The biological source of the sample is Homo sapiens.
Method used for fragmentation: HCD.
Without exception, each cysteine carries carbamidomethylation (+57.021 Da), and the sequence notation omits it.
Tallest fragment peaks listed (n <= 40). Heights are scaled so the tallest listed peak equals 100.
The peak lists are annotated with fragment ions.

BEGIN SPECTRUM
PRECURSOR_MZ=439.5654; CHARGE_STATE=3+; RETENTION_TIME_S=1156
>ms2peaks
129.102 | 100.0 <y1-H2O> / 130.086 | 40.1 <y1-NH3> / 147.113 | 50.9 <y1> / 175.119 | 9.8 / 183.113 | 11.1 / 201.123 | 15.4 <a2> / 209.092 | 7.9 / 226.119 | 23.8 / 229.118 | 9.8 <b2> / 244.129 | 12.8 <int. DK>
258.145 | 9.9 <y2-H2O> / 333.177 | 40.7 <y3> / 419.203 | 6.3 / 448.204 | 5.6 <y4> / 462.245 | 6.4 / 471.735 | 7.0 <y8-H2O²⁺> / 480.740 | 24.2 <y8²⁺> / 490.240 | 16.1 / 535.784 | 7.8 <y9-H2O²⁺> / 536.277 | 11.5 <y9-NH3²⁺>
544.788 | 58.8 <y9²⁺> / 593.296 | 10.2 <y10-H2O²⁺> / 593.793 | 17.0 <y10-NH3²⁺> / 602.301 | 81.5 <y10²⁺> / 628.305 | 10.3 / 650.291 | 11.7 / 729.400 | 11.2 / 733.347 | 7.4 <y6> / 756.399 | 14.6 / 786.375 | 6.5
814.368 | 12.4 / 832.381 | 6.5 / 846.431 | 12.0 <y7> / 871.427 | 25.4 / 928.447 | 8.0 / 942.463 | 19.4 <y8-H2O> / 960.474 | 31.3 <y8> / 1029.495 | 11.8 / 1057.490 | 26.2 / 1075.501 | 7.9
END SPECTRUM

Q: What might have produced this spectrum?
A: IDKNLREDGEK 0.99